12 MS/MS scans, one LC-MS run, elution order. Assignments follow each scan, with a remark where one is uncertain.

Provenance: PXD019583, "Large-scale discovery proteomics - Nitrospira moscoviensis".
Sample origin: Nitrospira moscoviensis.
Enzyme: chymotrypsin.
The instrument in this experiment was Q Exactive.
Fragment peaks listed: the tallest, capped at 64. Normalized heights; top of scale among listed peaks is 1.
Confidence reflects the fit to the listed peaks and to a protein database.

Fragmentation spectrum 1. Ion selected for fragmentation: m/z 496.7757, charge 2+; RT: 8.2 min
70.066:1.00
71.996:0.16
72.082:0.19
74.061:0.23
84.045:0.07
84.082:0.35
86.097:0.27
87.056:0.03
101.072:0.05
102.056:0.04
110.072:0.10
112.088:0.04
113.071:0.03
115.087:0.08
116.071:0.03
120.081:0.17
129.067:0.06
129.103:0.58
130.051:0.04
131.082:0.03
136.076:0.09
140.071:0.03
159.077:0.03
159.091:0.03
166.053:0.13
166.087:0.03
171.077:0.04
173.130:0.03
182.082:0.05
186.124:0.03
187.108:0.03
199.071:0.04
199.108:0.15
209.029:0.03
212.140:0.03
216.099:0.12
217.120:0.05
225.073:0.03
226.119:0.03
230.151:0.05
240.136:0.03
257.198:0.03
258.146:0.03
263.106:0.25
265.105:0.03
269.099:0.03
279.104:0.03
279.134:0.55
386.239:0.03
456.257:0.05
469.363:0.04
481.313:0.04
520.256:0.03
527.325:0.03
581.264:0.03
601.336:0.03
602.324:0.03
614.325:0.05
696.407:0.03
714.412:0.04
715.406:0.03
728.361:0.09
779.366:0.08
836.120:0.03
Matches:
#1 TNKKEIPY, speculative
Ion assignments:
| m/z | ion |
|---|---|
| 70.07 | imm. P |
| 279.13 | y2 |
| 84.08 | imm. K-NH3 |
| 86.10 | imm. L/I |
| 74.06 | a1 |
| 216.10 | b2 |
| 136.08 | imm. Y |
| 84.05 | imm. E-H2O |
| 182.08 | y1 |
| 714.41 | b6 |
| 102.06 | imm. E |
| 199.07 | b2-NH3 |
| 87.06 | imm. N |
| 601.34 | b5 |
| 696.41 | b6-H2O |
| 386.24 | internal KKE |

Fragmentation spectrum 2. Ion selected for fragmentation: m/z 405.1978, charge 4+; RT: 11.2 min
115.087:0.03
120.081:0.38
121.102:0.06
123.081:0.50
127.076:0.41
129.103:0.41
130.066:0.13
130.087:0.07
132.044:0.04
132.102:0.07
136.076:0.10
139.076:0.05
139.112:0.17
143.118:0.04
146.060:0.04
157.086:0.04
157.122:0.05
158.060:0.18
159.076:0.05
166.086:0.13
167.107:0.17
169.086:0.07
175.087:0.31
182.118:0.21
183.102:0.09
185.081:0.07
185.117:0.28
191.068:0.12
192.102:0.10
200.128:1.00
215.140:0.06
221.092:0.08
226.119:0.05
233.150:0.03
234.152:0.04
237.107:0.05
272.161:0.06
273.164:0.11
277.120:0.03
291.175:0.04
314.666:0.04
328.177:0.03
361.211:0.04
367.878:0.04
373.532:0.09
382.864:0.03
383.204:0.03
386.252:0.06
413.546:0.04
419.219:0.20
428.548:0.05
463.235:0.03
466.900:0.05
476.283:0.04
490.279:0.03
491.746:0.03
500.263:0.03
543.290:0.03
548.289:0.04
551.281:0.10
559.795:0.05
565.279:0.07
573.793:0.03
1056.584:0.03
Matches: none found

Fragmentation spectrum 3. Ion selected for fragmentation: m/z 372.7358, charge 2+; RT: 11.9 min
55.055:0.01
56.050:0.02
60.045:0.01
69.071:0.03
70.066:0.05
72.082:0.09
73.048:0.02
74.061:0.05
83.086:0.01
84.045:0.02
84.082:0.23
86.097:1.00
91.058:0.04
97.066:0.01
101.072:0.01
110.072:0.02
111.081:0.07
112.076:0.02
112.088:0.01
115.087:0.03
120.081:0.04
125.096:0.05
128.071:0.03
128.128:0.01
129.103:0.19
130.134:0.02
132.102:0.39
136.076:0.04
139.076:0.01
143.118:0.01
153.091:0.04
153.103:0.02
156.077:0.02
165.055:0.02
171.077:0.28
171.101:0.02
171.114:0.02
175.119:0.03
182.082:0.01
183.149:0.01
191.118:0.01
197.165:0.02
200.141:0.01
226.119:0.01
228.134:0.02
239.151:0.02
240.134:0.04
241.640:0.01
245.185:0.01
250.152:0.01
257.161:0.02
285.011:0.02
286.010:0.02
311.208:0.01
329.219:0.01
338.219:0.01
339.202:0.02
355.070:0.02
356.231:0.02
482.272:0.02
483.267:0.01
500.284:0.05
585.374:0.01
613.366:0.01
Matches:
#1 KQVGSIL, tentative
Ion assignments:
| m/z | ion |
|---|---|
| 86.10 | imm. L/I |
| 132.10 | y1 |
| 84.08 | imm. K-NH3 |
| 72.08 | imm. V |
| 500.28 | b5 |
| 240.13 | b2-NH3 |
| 239.15 | b2-H2O |
| 482.27 | b5-H2O |
| 257.16 | b2 |
| 339.20 | b3-NH3 |
| 228.13 | internal QV |
| 84.05 | imm. Q-NH3 |
| 356.23 | b3 |
| 200.14 | internal QV-CO |
| 245.19 | y2 |
| 60.05 | imm. S |
| 585.37 | a6 |
| 613.37 | b6 |
| 101.07 | imm. Q |
| 241.64 | b5-H2O(2+) |
| 338.22 | b3-H2O |

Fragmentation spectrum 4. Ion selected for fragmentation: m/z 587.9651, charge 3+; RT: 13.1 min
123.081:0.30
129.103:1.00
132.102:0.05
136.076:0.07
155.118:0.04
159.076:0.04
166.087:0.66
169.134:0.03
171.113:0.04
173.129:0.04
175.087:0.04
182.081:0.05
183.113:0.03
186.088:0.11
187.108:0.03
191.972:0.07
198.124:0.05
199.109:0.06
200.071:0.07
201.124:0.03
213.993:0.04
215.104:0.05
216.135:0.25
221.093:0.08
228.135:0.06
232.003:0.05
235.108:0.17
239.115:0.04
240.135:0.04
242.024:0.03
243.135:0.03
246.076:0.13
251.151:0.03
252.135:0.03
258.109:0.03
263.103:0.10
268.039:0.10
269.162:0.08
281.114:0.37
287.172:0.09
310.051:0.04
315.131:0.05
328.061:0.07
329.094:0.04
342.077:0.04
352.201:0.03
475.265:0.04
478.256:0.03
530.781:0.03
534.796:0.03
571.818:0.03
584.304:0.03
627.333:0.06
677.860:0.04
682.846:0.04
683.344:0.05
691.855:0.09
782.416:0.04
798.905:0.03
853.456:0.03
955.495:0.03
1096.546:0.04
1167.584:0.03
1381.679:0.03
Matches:
#1 SKASNTKTHIGQEVDF, firm
Share of listed intensity explained: 38%
Ion assignments:
| m/z | ion |
|---|---|
| 166.09 | y1 |
| 281.11 | y2 |
| 216.14 | b2 |
| 263.10 | y2-H2O |
| 691.86 | b13(2+) |
| 287.17 | b3 |
| 269.16 | b3-H2O |
| 627.33 | b12(2+) |
| 199.11 | b2-NH3 |
| 198.12 | b2-H2O |
| 315.13 | internal GQE |
| 683.34 | b13-NH3(2+) |
| 682.85 | b13-H2O(2+) |
| 798.91 | b15(2+) |
| 534.80 | b10(2+) |
| 478.26 | b9(2+) |
| 955.50 | b9 |
| 352.20 | internal THI |

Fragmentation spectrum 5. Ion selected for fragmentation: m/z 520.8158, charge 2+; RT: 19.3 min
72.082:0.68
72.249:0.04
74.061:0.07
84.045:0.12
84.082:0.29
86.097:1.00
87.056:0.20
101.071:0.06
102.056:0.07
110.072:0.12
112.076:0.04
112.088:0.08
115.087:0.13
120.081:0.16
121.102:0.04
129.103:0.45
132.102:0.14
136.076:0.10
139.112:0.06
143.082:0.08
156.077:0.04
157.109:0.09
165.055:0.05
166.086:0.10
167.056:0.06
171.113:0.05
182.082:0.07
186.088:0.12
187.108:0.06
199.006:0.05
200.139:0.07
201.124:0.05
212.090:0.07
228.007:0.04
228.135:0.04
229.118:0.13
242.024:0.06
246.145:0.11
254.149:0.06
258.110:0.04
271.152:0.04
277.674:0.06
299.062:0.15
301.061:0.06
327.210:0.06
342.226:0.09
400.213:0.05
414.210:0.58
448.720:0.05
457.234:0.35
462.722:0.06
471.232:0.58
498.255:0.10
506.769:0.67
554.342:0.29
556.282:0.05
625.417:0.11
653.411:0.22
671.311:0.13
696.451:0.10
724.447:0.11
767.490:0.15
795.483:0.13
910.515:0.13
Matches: not identified

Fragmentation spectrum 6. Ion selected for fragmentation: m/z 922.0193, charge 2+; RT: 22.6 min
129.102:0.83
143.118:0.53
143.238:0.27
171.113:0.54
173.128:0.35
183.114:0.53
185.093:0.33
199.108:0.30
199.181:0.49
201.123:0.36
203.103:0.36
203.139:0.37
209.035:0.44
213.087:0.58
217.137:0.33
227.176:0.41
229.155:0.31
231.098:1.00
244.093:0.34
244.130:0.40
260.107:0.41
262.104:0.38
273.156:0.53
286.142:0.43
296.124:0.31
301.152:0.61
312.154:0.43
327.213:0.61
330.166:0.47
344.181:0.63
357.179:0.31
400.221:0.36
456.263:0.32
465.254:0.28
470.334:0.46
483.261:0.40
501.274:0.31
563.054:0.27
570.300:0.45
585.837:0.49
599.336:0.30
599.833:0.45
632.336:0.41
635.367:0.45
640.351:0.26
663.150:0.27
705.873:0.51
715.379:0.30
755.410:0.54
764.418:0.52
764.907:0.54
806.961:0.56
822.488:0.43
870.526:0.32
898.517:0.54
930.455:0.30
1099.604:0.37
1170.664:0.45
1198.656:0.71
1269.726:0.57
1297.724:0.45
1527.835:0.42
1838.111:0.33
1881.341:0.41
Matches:
#1 AVREGGKTVGSGVVTEILA, firm
Share of listed intensity explained: 39%
Ion assignments:
| m/z | ion |
|---|---|
| 1198.66 | b13 |
| 344.18 | internal TEI |
| 301.15 | internal VGSG |
| 327.21 | b3 |
| 1269.73 | a14 |
| 898.52 | b9 |
| 755.41 | b16-H2O(2+) |
| 171.11 | b2 |
| 143.12 | a2 |
| 764.42 | b16(2+) |
| 330.17 | internal VTE |
| 1297.72 | b14 |
| 599.83 | b13(2+) |
| 570.30 | b6 |
| 1170.66 | a13 |
| 312.15 | internal VTE-H2O |
| 1527.84 | b16 |
| 244.13 | internal VGS |
| 203.14 | y2 |
| 1099.60 | b12 |
| 244.09 | internal EGG |
| 456.26 | b4 |
| 640.35 | b14-H2O(2+) |

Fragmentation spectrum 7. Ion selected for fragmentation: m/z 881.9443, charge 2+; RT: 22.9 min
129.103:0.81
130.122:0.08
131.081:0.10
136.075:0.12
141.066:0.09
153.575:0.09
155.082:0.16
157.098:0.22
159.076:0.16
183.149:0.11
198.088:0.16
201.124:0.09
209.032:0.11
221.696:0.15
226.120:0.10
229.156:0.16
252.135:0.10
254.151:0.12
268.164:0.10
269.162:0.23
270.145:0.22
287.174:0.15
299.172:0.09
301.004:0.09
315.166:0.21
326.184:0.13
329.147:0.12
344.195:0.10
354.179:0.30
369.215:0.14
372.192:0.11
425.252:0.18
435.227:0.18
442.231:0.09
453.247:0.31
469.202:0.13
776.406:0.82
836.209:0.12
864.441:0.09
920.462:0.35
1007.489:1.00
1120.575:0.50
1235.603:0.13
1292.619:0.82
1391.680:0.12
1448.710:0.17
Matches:
#1 GVGTGVGDISGSPGRTQAF, firm
Share of listed intensity explained: 67%
Ion assignments:
| m/z | ion |
|---|---|
| 1007.49 | y10 |
| 776.41 | y7 |
| 1292.62 | y13 |
| 129.10 | a2 |
| 1120.58 | y11 |
| 920.46 | y9 |
| 453.25 | b6-H2O |
| 354.18 | b5-H2O |
| 157.10 | b2 |
| 315.17 | b4 |
| 1448.71 | y15 |
| 155.08 | internal PG |
| 159.08 | internal GT |
| 1235.60 | y12 |
| 329.15 | internal GVGD |
| 1391.68 | y14 |
| 372.19 | b5 |
| 344.20 | a5 |
| 131.08 | internal GT-CO |
| 201.12 | internal IS |
| 141.07 | internal GT-H2O |

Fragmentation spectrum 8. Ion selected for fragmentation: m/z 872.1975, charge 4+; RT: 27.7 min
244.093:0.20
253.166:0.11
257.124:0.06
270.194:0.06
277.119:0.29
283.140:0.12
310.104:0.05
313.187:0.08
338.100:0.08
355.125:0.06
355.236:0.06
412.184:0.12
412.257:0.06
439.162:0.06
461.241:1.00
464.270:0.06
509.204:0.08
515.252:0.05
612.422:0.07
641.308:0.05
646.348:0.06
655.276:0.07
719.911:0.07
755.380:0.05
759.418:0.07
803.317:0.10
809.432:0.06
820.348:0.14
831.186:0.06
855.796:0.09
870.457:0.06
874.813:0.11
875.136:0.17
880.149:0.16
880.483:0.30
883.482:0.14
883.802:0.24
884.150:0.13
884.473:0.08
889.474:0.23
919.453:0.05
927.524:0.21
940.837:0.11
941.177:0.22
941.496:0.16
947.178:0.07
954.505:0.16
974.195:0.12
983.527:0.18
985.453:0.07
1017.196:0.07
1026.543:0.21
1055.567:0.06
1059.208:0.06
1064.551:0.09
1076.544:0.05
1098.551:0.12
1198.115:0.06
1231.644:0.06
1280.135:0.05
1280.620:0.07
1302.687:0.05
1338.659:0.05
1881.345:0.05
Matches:
#1 IRITKAEDGGIGARGPWEPVRTGFTPGQENEF, good
Share of listed intensity explained: 36%
Ion assignments:
| m/z | ion |
|---|---|
| 277.12 | y2-H2O |
| 889.47 | b25(3+) |
| 941.18 | b27(3+) isotope |
| 927.52 | b8 |
| 1026.54 | b29(3+) |
| 983.53 | b28(3+) |
| 954.51 | b18(2+) |
| 820.35 | y7 |
| 412.18 | internal PGQE |
| 283.14 | internal PGQ |
| 253.17 | b2-NH3 |
| 940.84 | b27(3+) |
| 803.32 | y7-NH3 |
| 1064.55 | b30(3+) |
| 855.80 | b24(3+) |
| 612.42 | b5 |
| 719.91 | b14(2+) |
| 270.19 | b2 |
| 464.27 | b8(2+) |
| 1280.14 | y24(2+) |

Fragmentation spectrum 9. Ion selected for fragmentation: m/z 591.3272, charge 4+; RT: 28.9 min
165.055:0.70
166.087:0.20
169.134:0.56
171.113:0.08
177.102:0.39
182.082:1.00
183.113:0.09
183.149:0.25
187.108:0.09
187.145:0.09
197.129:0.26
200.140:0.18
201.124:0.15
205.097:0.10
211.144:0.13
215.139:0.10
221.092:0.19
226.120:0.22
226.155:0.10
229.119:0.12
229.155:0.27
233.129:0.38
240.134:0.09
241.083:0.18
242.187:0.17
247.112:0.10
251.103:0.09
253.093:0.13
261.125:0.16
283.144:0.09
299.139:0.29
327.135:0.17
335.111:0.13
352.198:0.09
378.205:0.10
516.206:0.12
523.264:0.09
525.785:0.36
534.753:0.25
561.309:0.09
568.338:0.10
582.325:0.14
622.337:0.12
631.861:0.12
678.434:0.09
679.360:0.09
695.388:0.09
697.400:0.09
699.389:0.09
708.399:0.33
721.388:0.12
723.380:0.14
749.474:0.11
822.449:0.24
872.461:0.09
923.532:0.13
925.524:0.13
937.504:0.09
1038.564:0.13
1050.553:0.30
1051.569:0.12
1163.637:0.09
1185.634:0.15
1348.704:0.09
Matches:
#1 IKTLHDVENIVVKEAHGTPVY, good
Share of listed intensity explained: 23%
Ion assignments:
| m/z | ion |
|---|---|
| 182.08 | y1 |
| 525.79 | b9(2+) |
| 708.40 | b6 |
| 1050.55 | b9 |
| 242.19 | b2 |
| 582.33 | b10(2+) |
| 631.86 | b11(2+) |
| 378.21 | y3 |
| 352.20 | internal TLH |
| 1163.64 | b10 |

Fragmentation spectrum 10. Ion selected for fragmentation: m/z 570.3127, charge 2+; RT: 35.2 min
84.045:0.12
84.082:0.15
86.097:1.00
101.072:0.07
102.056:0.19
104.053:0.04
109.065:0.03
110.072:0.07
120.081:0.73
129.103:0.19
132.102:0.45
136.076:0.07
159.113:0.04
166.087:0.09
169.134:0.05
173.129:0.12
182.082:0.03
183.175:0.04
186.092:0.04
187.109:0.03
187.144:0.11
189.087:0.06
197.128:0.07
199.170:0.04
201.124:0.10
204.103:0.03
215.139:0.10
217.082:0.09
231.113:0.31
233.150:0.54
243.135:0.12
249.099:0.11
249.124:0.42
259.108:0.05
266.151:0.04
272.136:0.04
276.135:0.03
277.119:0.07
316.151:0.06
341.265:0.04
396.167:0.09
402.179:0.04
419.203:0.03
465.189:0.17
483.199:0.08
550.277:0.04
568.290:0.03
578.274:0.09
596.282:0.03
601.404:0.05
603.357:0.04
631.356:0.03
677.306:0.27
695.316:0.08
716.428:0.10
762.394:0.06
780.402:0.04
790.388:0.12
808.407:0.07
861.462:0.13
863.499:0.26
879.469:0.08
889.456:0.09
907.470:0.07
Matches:
#1 EFFDRLVTL, firm
Share of listed intensity explained: 64%
Ion assignments:
| m/z | ion |
|---|---|
| 86.10 | imm. L/I |
| 120.08 | imm. F |
| 233.15 | y2 |
| 132.10 | y1 |
| 249.12 | a2 |
| 677.31 | b5-H2O |
| 863.50 | y7 |
| 102.06 | a1 |
| 790.39 | b6-H2O |
| 84.05 | imm. E-H2O |
| 173.13 | internal VT-CO |
| 215.14 | y2-H2O |
| 716.43 | y6 |
| 201.12 | internal VT |
| 889.46 | b7-H2O |
| 695.32 | b5 |
| 879.47 | a7 |
| 808.41 | b6 |
| 907.47 | b7 |
| 277.12 | b2 |
| 259.11 | b2-H2O |
| 601.40 | y5 |
| 272.14 | internal DR |
| 780.40 | a6 |
| 419.20 | internal FDR |

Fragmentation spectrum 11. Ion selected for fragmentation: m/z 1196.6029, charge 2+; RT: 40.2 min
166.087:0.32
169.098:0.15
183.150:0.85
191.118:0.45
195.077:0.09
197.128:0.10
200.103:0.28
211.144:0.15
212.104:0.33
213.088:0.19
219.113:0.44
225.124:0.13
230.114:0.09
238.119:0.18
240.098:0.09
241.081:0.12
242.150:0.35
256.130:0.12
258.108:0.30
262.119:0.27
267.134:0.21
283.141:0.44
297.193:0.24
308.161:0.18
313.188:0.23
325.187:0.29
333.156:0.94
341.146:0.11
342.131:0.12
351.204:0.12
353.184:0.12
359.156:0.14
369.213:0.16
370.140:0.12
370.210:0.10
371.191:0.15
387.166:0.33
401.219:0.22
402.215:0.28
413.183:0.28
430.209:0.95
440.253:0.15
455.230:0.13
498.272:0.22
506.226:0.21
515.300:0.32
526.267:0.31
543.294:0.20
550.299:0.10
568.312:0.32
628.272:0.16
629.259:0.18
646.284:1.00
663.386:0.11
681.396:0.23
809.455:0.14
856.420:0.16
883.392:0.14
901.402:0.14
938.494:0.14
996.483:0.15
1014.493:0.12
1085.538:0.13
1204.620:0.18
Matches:
#1 AFNPIPANFTDPGTIAQLQETF, fair
Ion assignments:
| m/z | ion |
|---|---|
| 646.28 | internal PANFTD |
| 430.21 | b4 |
| 333.16 | b3 |
| 191.12 | a2 |
| 219.11 | b2 |
| 283.14 | internal PAN |
| 166.09 | y1 |
| 515.30 | a5 |
| 568.31 | internal PGTIAQ |
| 526.27 | b5-NH3 |
| 325.19 | internal NPI |
| 402.22 | a4 |
| 413.18 | b4-NH3 |
| 313.19 | internal IAQ |
| 506.23 | y4-H2O |
| 267.13 | y2 |
| 543.29 | b5 |
| 238.12 | internal PGT-H2O |
| 1204.62 | y11 |
| 369.21 | internal PGTI |
| 371.19 | internal LQE |
| 440.25 | internal PGTIA |
| 359.16 | internal QET |
| 353.18 | internal LQE-H2O |
| 256.13 | internal PGT |
| 341.15 | internal QET-H2O |
| 370.21 | internal QLQ |

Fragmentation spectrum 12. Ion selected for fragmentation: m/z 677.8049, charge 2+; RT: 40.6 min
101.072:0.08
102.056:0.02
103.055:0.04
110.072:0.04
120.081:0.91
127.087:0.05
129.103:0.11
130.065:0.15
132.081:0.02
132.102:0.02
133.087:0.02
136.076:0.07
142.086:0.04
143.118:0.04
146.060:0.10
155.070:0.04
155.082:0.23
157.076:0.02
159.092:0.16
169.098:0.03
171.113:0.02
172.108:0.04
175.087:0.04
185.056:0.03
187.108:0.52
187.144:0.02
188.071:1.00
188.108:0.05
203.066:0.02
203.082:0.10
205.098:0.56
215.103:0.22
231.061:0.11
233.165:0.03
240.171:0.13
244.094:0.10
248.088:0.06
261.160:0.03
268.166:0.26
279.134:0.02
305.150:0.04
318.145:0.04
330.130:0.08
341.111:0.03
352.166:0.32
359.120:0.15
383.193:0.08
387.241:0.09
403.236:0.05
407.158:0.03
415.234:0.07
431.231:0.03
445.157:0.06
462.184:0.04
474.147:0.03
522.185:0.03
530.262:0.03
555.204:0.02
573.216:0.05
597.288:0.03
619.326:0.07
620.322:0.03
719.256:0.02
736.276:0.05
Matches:
#1 DVDDQYPGIFW, firm
Share of listed intensity explained: 63%
Ion assignments:
| m/z | ion |
|---|---|
| 120.08 | imm. F |
| 205.10 | y1 |
| 187.11 | a2 |
| 352.17 | y2 |
| 268.17 | internal PGI |
| 155.08 | internal PG |
| 215.10 | b2 |
| 159.09 | imm. W |
| 359.12 | internal DDQ |
| 231.06 | internal DD |
| 244.09 | internal DQ |
| 330.13 | b3 |
| 101.07 | imm. Q |
| 619.33 | y5 |
| 136.08 | imm. Y |
| 415.23 | internal PGIF |
| 445.16 | b4 |
| 127.09 | internal PG-CO |
| 736.28 | b6 |
| 573.22 | b5 |
| 143.12 | internal GI-CO |
| 318.15 | internal YPG |
| 522.19 | internal DDQY |
| 407.16 | internal DQY |
| 261.16 | internal IF |
| 233.17 | internal IF-CO |
| 431.23 | internal YPGI |
| 555.20 | b5-H2O |
| 719.26 | b6-NH3 |
| 203.07 | internal DD-CO |
| 171.11 | internal GI |